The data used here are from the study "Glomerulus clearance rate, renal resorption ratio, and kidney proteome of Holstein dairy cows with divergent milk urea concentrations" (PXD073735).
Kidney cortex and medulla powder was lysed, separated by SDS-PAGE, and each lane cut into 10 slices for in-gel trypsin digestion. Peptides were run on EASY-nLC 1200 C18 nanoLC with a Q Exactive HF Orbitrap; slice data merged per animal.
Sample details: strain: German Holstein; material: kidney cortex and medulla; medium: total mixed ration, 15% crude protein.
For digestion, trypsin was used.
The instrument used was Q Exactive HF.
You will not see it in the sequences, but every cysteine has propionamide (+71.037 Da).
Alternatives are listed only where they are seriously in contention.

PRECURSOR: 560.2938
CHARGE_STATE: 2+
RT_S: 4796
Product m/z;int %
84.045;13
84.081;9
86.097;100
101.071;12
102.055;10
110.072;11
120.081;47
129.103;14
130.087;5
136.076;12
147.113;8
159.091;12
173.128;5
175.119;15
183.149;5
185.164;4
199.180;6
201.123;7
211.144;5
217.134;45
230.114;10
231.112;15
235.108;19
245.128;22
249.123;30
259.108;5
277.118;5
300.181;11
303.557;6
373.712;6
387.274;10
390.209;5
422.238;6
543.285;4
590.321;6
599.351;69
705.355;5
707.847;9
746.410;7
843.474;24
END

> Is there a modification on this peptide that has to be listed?
No modifications to list.

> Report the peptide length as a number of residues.
9 residues.

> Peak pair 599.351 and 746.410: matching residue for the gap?
A gap of 147.059 fits phenylalanine (F), residue mass 147.068.

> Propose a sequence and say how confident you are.
EFPFPDVLR (confidence 0.99)

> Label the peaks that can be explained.
ion	m/z
y1 +R	175.119
y3 +VL	387.274
y5 +PD	599.351
y5^2	300.181
y6 +F	746.410
y6^2	373.712
y7 +P	843.474
y7^2	422.238
b2 +EF	277.118
b2-18	259.108
a1	102.055
a2	249.123
int FP-28	217.134
int FP	245.128
immonium E-18	84.045
immonium L/I	86.097
immonium F	120.081

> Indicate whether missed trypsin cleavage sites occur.
None present.

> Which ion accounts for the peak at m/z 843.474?
mz=843.474; ion=y7; description=the last 7 residues (PFPDVLR), charge 1+